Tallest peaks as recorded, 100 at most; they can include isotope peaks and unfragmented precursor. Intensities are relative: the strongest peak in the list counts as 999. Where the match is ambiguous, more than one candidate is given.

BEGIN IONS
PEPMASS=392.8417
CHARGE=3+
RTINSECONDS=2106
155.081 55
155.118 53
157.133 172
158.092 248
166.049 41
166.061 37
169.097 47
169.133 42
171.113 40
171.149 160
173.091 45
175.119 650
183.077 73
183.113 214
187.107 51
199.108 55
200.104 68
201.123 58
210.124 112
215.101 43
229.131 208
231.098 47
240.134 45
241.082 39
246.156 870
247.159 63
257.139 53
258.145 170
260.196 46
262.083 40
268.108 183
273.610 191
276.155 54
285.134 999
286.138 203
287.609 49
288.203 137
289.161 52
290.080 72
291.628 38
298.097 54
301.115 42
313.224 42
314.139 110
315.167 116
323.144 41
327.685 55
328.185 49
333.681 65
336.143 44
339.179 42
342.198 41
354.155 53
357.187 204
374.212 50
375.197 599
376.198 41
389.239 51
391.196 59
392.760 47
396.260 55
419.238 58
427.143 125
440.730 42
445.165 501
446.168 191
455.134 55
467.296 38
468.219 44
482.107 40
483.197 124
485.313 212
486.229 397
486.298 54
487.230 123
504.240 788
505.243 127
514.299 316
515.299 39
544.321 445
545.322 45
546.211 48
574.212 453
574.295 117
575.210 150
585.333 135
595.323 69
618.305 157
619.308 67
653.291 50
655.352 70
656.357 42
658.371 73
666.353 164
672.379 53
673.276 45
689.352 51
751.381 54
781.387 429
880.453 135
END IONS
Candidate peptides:
1. FHC[+57.0215]EVEEAR | almost certain, 99%
Elemental formula: C49H73N15O17S
Calculated mass: 1175.5030 Da
Precursor error: +0.3 ppm
Share of listed intensity explained: 51%
Backbone bonds with an ion: 7 of 8
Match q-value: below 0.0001
Organism: Pseudomonas aeruginosa
Peaks accounted for: 158.092 = y_1-NH3; 175.119 = y_1; 229.131 = y_2-NH3; 246.156 = y_2; 247.159 = y_2 M+1; 257.139 = a_2; 262.083 = internal-C[+57.0215]E-CO; 285.134 = b_2; 286.138 = b_2 M+1; 287.609 = b_4^2; 290.080 = internal-C[+57.0215]E; 298.097 = internal-HC[+57.0215]; 357.187 = y_3-H2O; 375.197 = y_3; 376.198 = y_3 M+1; 445.165 = b_3; 446.168 = b_3 M+1; 486.229 = y_4-H2O; 487.230 = y_4-H2O M+1; 504.240 = y_4; 505.243 = y_4 M+1; 546.211 = a_4; 574.212 = b_4; 673.276 = b_5

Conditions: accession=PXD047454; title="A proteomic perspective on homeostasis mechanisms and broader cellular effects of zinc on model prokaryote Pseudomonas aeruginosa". Biological source: Pseudomonas aeruginosa PAO1. Experimental condition: material: cells; medium: M9 minimal medium; time: 16 h (mid-log phase). Proteins were subjected to digestion with trypsin. Analysis was carried out on Q Exactive.